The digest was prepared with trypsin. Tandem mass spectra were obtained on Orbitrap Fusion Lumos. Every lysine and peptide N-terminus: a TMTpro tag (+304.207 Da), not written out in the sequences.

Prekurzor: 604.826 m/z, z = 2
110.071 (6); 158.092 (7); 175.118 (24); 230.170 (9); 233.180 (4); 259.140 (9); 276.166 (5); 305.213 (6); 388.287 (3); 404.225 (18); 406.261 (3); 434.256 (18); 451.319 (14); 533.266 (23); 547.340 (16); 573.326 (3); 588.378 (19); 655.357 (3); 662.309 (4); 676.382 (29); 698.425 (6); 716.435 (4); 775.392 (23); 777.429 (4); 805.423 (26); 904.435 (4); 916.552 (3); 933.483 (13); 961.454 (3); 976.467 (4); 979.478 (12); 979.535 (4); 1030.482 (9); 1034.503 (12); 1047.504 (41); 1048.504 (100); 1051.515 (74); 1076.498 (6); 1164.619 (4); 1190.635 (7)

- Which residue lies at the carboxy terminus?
  Residue: arginine (R).

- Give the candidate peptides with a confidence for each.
  ELEEQTR
Confidence: confident, 99%

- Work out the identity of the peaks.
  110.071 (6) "?"; 158.092 (7) "y1-17"; 175.118 (24) "y1"; 230.170 (9) "?"; 233.180 (4) "?"; 259.140 (9) "y2-17"; 276.166 (5) "y2"; 305.213 (6) "intact tag"; 388.287 (3) "?"; 404.225 (18) "y3"; 406.261 (3) "a1"; 434.256 (18) "b1"; 451.319 (14) "?"; 533.266 (23) "y4"; 547.340 (16) "b2"; 573.326 (3) "?"; 588.378 (19) "?"; 655.357 (3) "?"; 662.309 (4) "y5"; 676.382 (29) "b3"; 698.425 (6) "?"; 716.435 (4) "?"; 775.392 (23) "y6"; 777.429 (4) "a4"; 805.423 (26) "b4"; 904.435 (4) "?"; 916.552 (3) "?"; 933.483 (13) "b5"; 961.454 (3) "?"; 976.467 (4) "?"; 979.478 (12) "?"; 979.535 (4) "?"; 1030.482 (9) "?"; 1034.503 (12) "?"; 1047.504 (41) "?"; 1048.504 (100) "?"; 1051.515 (74) "?"; 1076.498 (6) "?"; 1164.619 (4) "?"; 1190.635 (7) "?"

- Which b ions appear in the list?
  b1, b2, b3, b4 and b5.

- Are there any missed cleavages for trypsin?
  None.

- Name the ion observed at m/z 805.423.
  Peak m/z 805.423 -> b4: the first 4 residues (ELEE), charge 1+.